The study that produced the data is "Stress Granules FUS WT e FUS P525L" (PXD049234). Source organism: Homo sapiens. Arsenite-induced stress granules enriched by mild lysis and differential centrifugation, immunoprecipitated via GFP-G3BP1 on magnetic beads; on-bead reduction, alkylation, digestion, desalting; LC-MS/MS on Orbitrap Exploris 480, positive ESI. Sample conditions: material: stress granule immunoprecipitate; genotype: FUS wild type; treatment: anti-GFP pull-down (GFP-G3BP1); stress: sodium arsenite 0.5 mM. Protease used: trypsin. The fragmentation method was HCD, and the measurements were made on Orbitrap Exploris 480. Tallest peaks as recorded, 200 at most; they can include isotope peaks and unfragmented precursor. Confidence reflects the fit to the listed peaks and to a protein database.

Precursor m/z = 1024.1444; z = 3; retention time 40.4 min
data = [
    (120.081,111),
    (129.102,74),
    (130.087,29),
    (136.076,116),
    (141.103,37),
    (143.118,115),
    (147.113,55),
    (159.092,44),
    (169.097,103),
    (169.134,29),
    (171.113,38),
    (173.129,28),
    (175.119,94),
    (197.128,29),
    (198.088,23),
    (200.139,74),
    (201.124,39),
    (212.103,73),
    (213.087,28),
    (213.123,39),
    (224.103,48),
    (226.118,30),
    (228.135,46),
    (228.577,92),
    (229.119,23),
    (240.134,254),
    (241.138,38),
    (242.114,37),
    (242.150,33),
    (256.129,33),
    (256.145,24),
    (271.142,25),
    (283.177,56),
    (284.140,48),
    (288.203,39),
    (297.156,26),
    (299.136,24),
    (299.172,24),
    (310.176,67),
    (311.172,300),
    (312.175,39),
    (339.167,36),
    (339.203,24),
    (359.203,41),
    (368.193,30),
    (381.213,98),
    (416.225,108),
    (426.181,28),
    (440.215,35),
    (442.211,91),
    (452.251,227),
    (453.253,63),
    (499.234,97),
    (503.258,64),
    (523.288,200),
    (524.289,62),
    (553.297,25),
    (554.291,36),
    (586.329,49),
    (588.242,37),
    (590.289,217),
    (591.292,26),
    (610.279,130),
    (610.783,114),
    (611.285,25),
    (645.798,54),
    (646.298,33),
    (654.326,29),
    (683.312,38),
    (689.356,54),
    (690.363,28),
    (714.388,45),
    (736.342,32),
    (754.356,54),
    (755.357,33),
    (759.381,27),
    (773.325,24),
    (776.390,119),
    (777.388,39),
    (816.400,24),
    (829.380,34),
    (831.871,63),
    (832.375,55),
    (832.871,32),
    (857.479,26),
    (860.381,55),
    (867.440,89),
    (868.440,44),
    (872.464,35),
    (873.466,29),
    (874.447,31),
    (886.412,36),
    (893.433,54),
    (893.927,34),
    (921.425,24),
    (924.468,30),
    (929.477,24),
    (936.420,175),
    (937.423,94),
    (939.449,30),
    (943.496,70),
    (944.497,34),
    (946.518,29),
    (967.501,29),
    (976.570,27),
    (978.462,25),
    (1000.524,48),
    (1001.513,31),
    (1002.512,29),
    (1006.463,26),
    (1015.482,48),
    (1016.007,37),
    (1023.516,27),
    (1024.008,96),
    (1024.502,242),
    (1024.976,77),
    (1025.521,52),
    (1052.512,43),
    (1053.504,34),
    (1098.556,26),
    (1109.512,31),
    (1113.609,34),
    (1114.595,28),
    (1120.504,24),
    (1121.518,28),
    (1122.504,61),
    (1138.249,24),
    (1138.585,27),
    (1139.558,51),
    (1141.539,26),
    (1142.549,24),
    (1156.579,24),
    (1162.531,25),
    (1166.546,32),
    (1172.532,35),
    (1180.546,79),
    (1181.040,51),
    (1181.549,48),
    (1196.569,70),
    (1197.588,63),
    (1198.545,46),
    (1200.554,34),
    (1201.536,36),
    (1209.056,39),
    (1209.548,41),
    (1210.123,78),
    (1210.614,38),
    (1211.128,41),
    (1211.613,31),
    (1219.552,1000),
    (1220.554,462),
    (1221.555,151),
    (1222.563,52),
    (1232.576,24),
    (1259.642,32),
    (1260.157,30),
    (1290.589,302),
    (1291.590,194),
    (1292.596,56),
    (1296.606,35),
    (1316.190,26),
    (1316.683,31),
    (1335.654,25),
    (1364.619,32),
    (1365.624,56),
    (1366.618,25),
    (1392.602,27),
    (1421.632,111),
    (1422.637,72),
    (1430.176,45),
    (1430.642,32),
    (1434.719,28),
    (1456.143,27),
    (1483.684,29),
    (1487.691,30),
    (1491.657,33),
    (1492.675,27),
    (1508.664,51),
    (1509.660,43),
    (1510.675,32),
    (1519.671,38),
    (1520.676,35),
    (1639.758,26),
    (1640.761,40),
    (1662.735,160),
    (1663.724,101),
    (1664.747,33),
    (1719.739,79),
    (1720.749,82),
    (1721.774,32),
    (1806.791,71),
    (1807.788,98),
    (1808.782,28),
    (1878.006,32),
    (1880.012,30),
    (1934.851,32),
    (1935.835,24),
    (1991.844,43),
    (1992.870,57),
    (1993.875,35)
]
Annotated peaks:
y11	1219.552
y11 13C	1220.554
y12	1290.589
internal PAAA	311.172
internal PAA	240.134
b5	452.251
y6	590.289
b6	523.288
y12 13C	1291.590
y9	936.420
y16	1662.735
y11 13C2	1221.555
y11++	610.279
y8	776.390
internal LG-CO	143.118
y11++ 13C	610.783
y13	1421.632
y4	416.225
internal PA	169.097
y16 13C	1663.724
b4	381.213
y18 13C	1807.788
internal PAAAMG	499.234
y9 13C	937.423
y1	175.119
internal PAAAM	442.211
y24++	1180.546
internal GPG	212.103
y13 13C	1422.637
y18	1806.791
b3	310.176
y5	503.258
y16++	831.871
b5 13C	453.253
b6 13C	524.289
y10	1122.504
y12 13C2	1292.596
y17++	860.381
y16++ 13C	832.375
y7	689.356
y12++	645.798
y11 13C3	1222.563
y24++ 13C	1181.040
y14	1508.664
internal GPS-H2O	224.103
internal PW	284.140
y24++ 13C2	1181.549
W immonium	159.092
y14 13C	1509.660
y3	359.203
y25++ 13C	1209.548
b2	213.123
y25++	1209.056
internal PAAA 13C	312.175
y8 13C	777.388
internal LG	171.113
internal PAA 13C	241.138
internal PA-CO	141.103
internal GPS	242.114
internal PSALGQ	554.291
y11-H2O	1201.536
internal ALG	242.150
internal PSA	256.129
y12++ 13C	646.298
y19	1934.851
y16++ 13C2	832.871
y14 13C2	1510.675
internal VP-CO	169.134
internal VP	197.128
b7	654.326
y18 13C2	1808.782
y7 13C	690.363
y6 13C	591.292
y11++ 13C2	611.285
internal PW-CO	256.145
internal SGPG	299.136
internal VPAA	339.203
internal LGQ	299.172
Peptide: (+42.01)-AVPAAAMGPSALGQSGPGSMAPWC(+57.02)SVSSGPSR (99%)
Modified residues: acetylation on the N-terminus and carbamidomethylation on C24
Elemental formula: C129H204N38O43S3
Theoretical neutral mass: 3069.4107 Da
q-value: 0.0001
Protein match: THO complex subunit 3 (THOC3, Q96J01)
Measured neutral mass: 3069.411 Da
Residues whose order the peaks leave open: A1-V2, P9-G13, P17-G18, P30-S31